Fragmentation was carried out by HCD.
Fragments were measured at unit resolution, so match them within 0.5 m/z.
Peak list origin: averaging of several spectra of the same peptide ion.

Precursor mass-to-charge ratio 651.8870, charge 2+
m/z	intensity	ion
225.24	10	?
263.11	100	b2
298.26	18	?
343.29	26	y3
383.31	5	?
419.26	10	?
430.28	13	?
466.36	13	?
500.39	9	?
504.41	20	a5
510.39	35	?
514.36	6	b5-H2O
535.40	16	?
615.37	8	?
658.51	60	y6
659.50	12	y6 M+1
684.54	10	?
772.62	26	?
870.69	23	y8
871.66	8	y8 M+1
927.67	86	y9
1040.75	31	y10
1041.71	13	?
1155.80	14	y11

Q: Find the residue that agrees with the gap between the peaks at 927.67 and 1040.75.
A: A difference of 113.08 is observed; it matches leucine or isoleucine (L/I), residue mass 113.08.

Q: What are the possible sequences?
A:
  FDLGVLTLTVPK (near certain, 99%)

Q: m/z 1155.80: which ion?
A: The ion y11 accounts for m/z 1155.80: the last 11 residues (DLGVLTLTVPK), charge 1+.

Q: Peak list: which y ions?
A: y3, y6, y8, y9, y10 and y11.

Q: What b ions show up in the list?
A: b2.

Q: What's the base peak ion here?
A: m/z 263.11: b2, the first 2 residues (FD), charge 1+.